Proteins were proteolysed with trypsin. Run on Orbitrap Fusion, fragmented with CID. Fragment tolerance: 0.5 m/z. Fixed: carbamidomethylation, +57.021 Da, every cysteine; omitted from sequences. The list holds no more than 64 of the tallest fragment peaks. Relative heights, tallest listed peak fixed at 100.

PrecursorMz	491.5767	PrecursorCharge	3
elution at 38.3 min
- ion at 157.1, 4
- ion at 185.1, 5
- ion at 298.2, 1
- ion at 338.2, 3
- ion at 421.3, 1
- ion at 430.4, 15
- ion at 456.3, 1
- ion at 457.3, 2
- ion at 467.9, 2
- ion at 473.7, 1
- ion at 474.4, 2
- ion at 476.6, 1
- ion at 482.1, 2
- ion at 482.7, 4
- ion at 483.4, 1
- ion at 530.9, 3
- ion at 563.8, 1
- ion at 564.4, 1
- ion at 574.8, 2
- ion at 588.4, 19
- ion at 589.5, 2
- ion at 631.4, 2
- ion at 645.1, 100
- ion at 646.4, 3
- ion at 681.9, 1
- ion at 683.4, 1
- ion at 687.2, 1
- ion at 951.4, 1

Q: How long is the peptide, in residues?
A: It has 12 residues.

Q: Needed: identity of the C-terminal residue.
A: Arginine [R].

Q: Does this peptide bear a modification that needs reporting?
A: No, nothing to report.

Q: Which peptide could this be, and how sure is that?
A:
#1 AIIDNCVHPDYR, probability 99%

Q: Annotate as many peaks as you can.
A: 338.2 (y2); 530.9 (y8++); 588.4 (y9++); 645.1 (y10++); 430.4 (y10+++); 467.9 (y11+++); 185.1 (b2)

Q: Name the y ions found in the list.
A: y2, y8, y9, y10 and y11.